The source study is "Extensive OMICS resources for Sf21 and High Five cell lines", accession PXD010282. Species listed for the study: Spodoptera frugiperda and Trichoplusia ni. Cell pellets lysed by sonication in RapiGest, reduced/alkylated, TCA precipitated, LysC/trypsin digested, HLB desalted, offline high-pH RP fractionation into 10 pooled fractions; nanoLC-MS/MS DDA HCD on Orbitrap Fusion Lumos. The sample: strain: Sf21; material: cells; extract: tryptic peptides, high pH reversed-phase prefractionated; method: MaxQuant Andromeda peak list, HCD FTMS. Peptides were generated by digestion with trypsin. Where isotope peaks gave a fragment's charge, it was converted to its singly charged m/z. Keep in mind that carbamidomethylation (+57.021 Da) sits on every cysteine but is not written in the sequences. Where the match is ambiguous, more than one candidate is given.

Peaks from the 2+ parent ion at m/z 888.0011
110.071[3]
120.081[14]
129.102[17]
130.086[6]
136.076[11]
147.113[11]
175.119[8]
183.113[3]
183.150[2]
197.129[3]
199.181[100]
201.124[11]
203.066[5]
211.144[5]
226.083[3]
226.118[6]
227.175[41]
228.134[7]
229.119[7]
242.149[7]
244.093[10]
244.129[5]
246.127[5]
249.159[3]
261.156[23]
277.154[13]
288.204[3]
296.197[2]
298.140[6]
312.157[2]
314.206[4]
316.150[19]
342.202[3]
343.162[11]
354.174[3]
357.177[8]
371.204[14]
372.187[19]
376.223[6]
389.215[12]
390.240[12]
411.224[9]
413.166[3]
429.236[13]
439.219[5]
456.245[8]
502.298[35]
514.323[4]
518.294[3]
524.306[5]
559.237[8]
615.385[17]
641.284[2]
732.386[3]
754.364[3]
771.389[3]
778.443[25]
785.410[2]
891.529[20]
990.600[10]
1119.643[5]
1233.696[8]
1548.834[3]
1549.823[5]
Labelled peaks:
m/z 199.181: a2
m/z 227.175: b2
m/z 502.298: y4
m/z 778.443: y6
m/z 261.156: y2
m/z 891.529: y7
m/z 316.150: int ISD
m/z 372.187: y3-NH3
m/z 615.385: y5
m/z 129.102: y1-H2O
m/z 371.204: y3-H2O
m/z 277.154: int LY
m/z 429.236: b4
m/z 390.240: int LYL
m/z 389.215: y3
m/z 343.162: int DLN
m/z 201.124: int IS
m/z 136.076: Imm-Y
m/z 147.113: y1
m/z 244.093: int NE
m/z 990.600: y8
m/z 411.224: b4-H2O
m/z 1233.696: y10
m/z 456.245: int LNEV
m/z 357.177: int LNE
m/z 228.134: int LN
m/z 229.119: int DL
m/z 242.149: int LQ
m/z 130.086: y1-NH3
m/z 298.140: int ISD-H2O
m/z 376.223: int VLY
m/z 244.129: y2-NH3
m/z 203.066: int SD
m/z 1119.643: y9
m/z 524.306: b5-H2O
m/z 314.206: b3
m/z 342.202: int EVL
m/z 226.083: int NE-H2O
m/z 183.113: int IS-H2O
m/z 1548.834: y13
m/z 249.159: int LY-CO
m/z 296.197: b3-H2O
m/z 785.410: b7
Proposed peptide: LISDLNEVLYLLQNK
Estimated confidence: near certain
Chemical formula: C81H135N19O25; Calculated monoisotopic mass: 1773.9877 Da; Precursor mass error: -0.0 ppm; Source protein: SFRICE_020470 (LOC118262469, A0A2H1W7U5); Location: 216-230; Protein's organism: Spodoptera frugiperda